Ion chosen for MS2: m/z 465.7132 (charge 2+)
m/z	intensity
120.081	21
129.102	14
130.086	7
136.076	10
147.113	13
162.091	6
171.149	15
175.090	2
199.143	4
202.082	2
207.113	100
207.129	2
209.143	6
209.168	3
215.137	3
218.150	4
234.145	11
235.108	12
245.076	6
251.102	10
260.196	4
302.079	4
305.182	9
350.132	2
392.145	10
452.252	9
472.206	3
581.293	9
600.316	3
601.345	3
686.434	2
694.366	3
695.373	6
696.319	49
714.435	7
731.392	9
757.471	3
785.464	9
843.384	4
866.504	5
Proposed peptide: SFDEFASK
How sure: confident
Next best: none in contention
Formula: C42H59N9O15; Monoisotopic mass: 929.4131 Da; Precursor error: -1.3 ppm; Bond coverage: 7 of 7; Observed mass: 929.412 Da
Peak annotations:
120.081	21	imm. F
129.102	14	y1-H2O
130.086	7	y1-NH3
136.076	10	?
147.113	13	y1
162.091	6	?
171.149	15	?
175.090	2	?
199.143	4	?
202.082	2	?
207.113	100	a2
207.129	2	?
209.143	6	?
209.168	3	?
215.137	3	?
218.150	4	?
234.145	11	y2
235.108	12	b2
245.076	6	internal DE
251.102	10	?
260.196	4	?
302.079	4	?
305.182	9	y3
350.132	2	b3
392.145	10	internal FDE
452.252	9	y4
472.206	3	?
581.293	9	y5
600.316	3	?
601.345	3	?
686.434	2	?
694.366	3	?
695.373	6	?
696.319	49	y6
714.435	7	?
731.392	9	?
757.471	3	?
785.464	9	?
843.384	4	y7
866.504	5	?

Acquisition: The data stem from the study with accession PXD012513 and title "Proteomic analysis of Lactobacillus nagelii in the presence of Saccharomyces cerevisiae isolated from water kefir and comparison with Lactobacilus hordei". Sample details: organism: Liquorilactobacillus hordei; strain: TMW 1.1822; material: whole culture cells; treatment: none (single culture); time: 10 hour; medium: water kefir medium. Proteins were proteolysed with trypsin. Fragment spectra were generated by HCD and measured on Q Exactive HF.